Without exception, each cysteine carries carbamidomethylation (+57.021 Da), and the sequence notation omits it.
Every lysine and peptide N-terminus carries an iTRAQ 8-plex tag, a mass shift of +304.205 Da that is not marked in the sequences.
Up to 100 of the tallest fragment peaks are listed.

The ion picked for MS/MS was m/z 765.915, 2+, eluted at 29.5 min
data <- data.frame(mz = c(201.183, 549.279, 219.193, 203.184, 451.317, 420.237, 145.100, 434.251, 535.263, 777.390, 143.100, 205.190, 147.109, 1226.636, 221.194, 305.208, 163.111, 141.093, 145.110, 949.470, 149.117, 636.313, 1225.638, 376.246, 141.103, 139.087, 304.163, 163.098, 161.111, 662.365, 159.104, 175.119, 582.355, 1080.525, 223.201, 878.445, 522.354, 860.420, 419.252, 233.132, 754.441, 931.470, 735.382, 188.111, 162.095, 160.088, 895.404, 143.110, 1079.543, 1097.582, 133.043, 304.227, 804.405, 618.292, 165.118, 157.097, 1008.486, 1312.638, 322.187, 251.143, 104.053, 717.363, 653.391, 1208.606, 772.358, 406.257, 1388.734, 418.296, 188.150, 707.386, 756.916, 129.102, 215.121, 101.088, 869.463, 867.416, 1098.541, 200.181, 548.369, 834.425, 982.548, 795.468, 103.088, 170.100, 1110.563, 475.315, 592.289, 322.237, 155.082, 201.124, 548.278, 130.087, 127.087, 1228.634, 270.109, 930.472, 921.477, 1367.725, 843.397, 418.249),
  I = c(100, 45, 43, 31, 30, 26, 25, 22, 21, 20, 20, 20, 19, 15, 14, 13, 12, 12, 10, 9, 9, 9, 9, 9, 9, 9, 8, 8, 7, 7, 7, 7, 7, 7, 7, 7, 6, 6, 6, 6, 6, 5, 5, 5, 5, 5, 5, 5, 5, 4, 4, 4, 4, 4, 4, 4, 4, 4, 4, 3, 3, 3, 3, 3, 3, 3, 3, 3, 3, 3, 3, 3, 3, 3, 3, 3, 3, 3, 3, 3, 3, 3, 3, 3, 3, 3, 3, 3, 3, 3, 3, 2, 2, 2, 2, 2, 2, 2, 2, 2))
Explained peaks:
451.32	y1
582.36	y2
653.39	y3
754.44	y4
869.46	y5
982.55	y6
1097.58	y7
434.25	b1
549.28	b2
662.37	b3
777.39	b4
878.45	b5
949.47	b6
1080.53	b7
860.42	b5-18
931.47	b6-18
406.26	a1
921.48	a6
756.92	parent-18^2+
104.05	imm(M)
Putative IDs:
1. EDIDTAMK, very high, 99%
Molecular formula: C51[13C]14H111N15[15N]2O22S | Monoisotopic mass: 1529.8221 Da | Intensity explained: 23% | Bonds covered: 7 of 7 | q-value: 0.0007 | Precursor neutral mass: 1529.815 Da | Residues whose order the peaks leave open: none
Likely also present: DDTVCLAK, charge 2, m/z 765.42; its peaks: y2 522.35, b2 535.26, b3 636.31, b4 735.38, y4 795.47, b5 895.40, b6 1008.49

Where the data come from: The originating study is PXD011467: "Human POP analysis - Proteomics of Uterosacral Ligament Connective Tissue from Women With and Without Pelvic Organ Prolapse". The biological source of the sample is Homo sapiens. The peptides result from digestion with trypsin. What were the spectra measured on? Q Exactive.